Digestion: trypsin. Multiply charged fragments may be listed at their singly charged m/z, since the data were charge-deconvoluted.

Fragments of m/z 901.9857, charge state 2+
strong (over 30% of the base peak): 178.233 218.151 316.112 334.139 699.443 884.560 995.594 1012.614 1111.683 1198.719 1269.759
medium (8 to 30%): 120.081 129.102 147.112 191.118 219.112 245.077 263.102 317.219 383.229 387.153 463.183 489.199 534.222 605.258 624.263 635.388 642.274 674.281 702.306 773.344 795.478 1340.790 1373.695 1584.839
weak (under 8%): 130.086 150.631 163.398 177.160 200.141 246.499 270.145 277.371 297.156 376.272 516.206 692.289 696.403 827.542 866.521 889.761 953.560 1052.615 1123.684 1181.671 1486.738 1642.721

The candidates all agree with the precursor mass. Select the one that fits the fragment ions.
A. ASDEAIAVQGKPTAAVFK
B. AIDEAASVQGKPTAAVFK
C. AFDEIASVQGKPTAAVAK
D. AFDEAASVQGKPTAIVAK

D, i.e. AFDEAASVQGKPTAIVAK. Looking at matched b and y ions, we get 1 for A, 1 for B, 9 for C and 21 for D.

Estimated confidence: 99%
Ions assigned: 120.081 immonium F, 129.102 y1-18, 130.086 y1-17, 147.112 y1, 191.118 a2, 200.141 y2-18, 218.151 y2, 219.112 b2, 245.077 int(DE), 263.102 int(FD), 270.145 int(PTA), 316.112 int(DEA), 317.219 y3, 334.139 b3, 383.229 int(PTAI), 387.153 int(DEAA), 463.183 b4, 516.206 b5-18, 534.222 b5, 605.258 b6, 635.388 y13^2, 674.281 b7-18, 692.289 b7, 699.443 y7, 773.344 b8-18, 827.542 y8, 884.560 y9, 995.594 y10-17, 1012.614 y10, 1111.683 y11, 1181.671 y12-17, 1198.719 y12, 1269.759 y13, 1340.790 y14, 1373.695 b14, 1486.738 b15, 1584.839 y16